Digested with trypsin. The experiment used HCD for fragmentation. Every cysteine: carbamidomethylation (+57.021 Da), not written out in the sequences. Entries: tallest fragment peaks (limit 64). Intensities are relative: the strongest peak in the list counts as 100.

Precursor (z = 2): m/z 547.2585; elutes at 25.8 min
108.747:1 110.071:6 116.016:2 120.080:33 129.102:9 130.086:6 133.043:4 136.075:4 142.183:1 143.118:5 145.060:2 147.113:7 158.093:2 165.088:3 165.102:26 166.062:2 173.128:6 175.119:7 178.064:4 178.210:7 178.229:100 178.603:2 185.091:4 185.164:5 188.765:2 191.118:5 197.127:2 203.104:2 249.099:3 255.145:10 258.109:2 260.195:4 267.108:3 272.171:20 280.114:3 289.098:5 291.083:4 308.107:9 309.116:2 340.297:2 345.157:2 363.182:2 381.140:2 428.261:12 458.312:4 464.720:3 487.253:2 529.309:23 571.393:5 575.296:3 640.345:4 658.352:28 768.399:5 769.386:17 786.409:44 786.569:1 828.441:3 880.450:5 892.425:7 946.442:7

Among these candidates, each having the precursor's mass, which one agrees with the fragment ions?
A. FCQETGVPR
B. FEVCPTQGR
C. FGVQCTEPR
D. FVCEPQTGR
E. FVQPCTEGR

FCQETGVPR, listed as A.

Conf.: almost certain, 99%
Matched peaks:
- imm. F, 120.080
- imm. C(cam), 133.043
- y1-NH3, 158.093
- y1, 175.119
- internal-VP, 197.127
- y2-NH3, 255.145
- internal-QE, 258.109
- y2, 272.171
- a2, 280.114
- internal-CQ, 289.098
- b2, 308.107
- y4, 428.261
- y8-H2O(2+), 464.720
- y5, 529.309
- y6-H2O, 640.345
- y6, 658.352
- y7-H2O, 768.399
- y7-NH3, 769.386
- y7, 786.409
- y8, 946.442